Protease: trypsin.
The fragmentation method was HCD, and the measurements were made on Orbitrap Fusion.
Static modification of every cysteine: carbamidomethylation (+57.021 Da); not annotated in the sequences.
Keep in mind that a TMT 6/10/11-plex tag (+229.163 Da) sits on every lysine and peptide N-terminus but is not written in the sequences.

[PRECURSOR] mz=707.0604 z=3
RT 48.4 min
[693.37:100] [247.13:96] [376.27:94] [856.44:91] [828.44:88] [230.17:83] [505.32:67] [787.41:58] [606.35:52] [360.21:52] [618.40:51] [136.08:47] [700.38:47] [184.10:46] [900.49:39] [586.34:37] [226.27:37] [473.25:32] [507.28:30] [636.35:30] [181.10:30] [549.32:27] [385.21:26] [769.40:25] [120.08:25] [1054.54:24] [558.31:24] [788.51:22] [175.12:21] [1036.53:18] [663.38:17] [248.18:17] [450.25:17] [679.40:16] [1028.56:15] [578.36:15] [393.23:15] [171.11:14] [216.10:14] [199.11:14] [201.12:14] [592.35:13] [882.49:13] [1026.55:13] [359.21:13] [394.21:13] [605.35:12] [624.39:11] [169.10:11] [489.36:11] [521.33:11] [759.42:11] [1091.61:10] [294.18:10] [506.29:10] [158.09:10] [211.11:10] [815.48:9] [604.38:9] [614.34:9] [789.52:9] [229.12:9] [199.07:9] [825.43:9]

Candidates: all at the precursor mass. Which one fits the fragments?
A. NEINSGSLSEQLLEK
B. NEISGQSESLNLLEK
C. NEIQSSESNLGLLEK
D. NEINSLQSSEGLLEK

Answer: D
Ion types: b and y; matched: 7 for A, 5 for B, 6 for C and 11 for D.

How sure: 0.99
Marked peaks:
  376.27 y(1)
  230.17 intact tag
  505.32 y(2)
  787.41 b(5)
  618.40 y(3)
  700.38 b(4)
  900.49 b(6)
  586.34 b(3)
  473.25 b(2)
  769.40 b(5)-H2O
  788.51 y(5)
  1028.56 b(7)
  882.49 b(6)-H2O
  1091.61 y(8)